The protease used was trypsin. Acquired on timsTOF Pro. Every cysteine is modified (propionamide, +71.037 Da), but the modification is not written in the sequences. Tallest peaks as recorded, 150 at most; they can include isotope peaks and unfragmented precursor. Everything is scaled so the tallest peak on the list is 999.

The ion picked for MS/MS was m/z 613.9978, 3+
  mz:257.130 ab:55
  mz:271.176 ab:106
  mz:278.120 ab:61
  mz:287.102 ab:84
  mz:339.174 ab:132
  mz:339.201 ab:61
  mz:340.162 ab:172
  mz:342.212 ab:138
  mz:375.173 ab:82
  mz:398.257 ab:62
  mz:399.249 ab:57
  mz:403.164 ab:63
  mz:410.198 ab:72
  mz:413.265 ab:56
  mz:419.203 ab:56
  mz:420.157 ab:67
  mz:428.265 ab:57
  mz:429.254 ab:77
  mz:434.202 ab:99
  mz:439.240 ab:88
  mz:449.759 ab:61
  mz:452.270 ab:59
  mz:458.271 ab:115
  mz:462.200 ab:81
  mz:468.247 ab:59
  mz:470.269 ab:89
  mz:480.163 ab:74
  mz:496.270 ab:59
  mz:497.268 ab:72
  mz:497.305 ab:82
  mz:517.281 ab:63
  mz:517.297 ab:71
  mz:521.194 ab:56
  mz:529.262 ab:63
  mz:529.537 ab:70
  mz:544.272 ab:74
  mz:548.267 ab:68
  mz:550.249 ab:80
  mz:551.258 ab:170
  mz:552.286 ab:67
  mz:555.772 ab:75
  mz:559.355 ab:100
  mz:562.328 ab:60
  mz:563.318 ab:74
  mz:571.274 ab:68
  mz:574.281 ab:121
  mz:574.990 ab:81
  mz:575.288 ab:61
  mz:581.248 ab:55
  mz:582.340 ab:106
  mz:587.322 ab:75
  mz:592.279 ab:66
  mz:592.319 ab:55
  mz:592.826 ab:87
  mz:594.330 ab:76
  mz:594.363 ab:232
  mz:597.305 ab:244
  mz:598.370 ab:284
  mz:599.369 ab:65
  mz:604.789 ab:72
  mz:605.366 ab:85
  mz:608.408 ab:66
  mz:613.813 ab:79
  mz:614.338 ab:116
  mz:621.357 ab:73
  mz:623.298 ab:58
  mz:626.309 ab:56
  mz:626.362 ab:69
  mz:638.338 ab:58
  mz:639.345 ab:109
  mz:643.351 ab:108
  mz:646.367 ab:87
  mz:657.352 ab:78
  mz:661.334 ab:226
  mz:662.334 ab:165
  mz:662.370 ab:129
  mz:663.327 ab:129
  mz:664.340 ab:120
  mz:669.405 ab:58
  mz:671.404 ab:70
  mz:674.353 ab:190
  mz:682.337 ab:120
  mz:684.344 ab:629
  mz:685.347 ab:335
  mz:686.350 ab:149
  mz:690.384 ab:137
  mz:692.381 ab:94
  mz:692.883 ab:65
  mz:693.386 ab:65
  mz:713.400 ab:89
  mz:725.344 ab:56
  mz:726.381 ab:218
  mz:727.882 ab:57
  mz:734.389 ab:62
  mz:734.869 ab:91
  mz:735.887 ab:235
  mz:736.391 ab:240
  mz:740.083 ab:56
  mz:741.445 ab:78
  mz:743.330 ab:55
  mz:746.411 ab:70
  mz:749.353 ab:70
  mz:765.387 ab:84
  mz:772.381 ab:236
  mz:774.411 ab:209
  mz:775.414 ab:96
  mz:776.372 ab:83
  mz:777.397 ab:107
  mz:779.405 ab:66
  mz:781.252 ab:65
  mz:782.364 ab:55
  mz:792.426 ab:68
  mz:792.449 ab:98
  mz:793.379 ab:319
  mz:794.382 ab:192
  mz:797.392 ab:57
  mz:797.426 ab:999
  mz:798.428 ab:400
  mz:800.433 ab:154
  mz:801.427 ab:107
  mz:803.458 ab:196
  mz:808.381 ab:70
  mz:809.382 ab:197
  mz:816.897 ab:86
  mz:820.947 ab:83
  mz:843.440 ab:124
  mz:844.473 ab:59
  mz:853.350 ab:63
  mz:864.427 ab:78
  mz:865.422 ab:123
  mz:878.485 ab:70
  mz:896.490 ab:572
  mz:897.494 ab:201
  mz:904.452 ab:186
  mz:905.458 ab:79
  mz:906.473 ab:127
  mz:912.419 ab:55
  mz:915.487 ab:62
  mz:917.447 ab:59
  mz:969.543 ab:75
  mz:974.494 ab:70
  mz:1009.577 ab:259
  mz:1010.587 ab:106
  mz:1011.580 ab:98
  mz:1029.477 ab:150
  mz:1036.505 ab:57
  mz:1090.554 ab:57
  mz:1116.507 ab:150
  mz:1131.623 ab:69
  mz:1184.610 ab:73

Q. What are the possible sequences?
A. AGAGLSSLCLVLSTRPHS
Probability: 99%

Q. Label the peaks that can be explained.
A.
y3 340.162
int(LSTR) 458.271
int(SSLC) 462.200
y4 496.270
b7 544.272
y10++ 592.319
y5 597.305
b8-H2O 639.345
b8 657.352
y6 684.344
y6 isotope 685.347
y6 2nd isotope 686.350
y12++ 692.381
y12++ isotope 692.883
y12++ 2nd isotope 693.386
y13++ 735.887
y13++ isotope 736.391
y7-H2O 779.405
y14++ 792.426
y7 797.426
y7 isotope 798.428
y15++ 820.947
y8-H2O 878.485
y8 896.490
y8 isotope 897.494
y9 1009.577
y9 isotope 1010.587

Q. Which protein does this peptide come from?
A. Putative hydrolase DDAH2 (DDAH2, O95865), residues 268 to 285.

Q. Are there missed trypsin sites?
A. There are none.